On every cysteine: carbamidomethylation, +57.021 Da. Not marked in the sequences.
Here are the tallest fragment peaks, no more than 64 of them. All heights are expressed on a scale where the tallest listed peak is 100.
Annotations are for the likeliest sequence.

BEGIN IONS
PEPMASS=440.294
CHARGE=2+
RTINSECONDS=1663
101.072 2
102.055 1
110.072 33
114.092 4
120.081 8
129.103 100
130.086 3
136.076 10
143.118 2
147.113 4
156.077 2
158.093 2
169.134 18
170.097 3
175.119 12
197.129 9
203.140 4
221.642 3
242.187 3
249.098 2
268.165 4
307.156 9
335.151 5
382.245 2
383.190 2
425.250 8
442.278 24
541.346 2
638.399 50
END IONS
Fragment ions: 175.119 -> y1 +R, 442.278 -> y4 +PVA, 221.642 -> y4(2+), 541.346 -> y5 +V, 638.399 -> y6 +P, 242.187 -> b2 +LK, 158.093 -> y1-17, 425.250 -> y4-17, 268.165 -> int. PVA
Possible peptides: {"LKPVPVAR": "98%"}
Chemical formula: C41H74N12O9 | Monoisotopic mass: 878.5702 Da | Intensity explained: 33% | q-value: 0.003 | Organism: Equus caballus | Observed mass: 878.573 Da

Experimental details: The sample was obtained from Equus caballus. Experimental condition: material: synovial fluid; extract: ProteoMiner depleted. Proteolytic enzyme: trypsin. Mass spectrometer: Q Exactive.